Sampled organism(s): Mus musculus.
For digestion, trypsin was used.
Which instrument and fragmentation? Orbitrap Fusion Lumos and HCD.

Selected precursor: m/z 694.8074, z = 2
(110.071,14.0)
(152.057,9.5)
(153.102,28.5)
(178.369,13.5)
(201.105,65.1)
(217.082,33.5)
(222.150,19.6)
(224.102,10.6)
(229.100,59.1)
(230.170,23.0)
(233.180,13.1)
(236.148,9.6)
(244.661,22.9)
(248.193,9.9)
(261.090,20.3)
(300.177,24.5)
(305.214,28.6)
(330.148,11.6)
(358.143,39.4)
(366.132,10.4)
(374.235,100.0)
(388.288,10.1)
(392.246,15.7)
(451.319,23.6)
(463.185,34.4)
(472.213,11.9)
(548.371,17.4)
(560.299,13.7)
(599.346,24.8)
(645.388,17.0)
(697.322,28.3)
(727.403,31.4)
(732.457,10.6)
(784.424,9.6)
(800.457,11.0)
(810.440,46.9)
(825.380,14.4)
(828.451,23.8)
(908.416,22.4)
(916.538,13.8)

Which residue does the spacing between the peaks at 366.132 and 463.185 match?
For a gap of 97.053, the match is proline (P), with residue mass 97.053.

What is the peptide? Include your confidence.
  (+304.21)-S(+79.97)PQQTPMES, 99%

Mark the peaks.
| m/z | ion |
|---|---|
| 366.13 | y(3)+ |
| 463.19 | y(4)+ |
| 472.21 | b(1)+ |
| 697.32 | b(3)+ |
| 825.38 | b(4)+ |
| 217.08 | y(2)-H2O+ |
| 599.35 | b(3)-H3PO4+ |
| 727.40 | b(4)-H3PO4+ |
| 828.45 | b(5)-H3PO4+ |
| 908.42 | b(5)-H2O+ |
| 330.15 | TPM internal |
| 358.14 | PME internal |
| 305.21 | tag ion |

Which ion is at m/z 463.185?
The signal at m/z 463.185 corresponds to y(4)+, namely the last 4 residues (PMES), charge 1+.

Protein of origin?
Periodic tryptophan protein 1 homolog (Pwp1, Q99LL5), residues 493 to 501.

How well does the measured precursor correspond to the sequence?
Using the theoretical m/z of 694.8080, one obtains an error of -0.9 ppm.